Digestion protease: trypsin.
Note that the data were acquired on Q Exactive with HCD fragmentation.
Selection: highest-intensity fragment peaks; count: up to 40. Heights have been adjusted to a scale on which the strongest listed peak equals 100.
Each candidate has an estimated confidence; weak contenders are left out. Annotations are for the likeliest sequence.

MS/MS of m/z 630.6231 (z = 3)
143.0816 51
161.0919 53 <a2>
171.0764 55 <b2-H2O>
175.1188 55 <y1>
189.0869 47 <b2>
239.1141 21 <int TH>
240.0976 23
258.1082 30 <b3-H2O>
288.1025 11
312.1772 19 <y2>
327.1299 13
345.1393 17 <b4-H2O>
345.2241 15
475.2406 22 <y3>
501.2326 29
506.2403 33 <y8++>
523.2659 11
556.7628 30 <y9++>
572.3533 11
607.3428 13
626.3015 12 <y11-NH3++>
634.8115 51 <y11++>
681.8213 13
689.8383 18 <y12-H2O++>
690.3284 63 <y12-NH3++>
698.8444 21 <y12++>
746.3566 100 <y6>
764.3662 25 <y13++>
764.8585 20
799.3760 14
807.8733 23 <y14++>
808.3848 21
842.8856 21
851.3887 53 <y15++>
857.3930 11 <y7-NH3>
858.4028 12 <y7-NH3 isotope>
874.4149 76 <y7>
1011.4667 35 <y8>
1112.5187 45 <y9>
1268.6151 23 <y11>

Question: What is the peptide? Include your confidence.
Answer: STSSMQGVTHQN[Deamidated]GVYHR - fairly confident

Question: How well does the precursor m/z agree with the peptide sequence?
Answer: Theoretical m/z 630.6235; mass error -0.6 ppm.

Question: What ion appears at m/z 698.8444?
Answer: Peak m/z 698.8444 -> y12++: the last 12 residues (QGVTHQNGVYHR), charge 2+.

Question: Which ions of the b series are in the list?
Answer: b2.